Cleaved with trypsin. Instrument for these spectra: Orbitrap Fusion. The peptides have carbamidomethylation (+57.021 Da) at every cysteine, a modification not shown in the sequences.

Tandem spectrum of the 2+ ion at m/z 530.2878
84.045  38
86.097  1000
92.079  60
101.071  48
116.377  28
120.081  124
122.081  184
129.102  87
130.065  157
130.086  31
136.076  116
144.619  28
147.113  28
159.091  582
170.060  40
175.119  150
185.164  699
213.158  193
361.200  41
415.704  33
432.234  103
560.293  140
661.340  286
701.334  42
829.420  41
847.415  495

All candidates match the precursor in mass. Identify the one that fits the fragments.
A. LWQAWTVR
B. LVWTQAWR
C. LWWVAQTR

Option B: LVWTQAWR. Tally of matched b and y ions: 1 for A, 7 for B and 1 for C.

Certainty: 99%
Identified fragments:
mz,ion
86.097,Imm-L/I
185.164,a(2)
159.091,Imm-W
847.415,y(6)
661.340,y(5)
213.158,b(2)
175.119,y(1)
560.293,y(4)
432.234,y(3)
101.071,Imm-Q
361.200,y(2)
84.045,Imm-Q-NH3
415.704,y(6)-NH3^2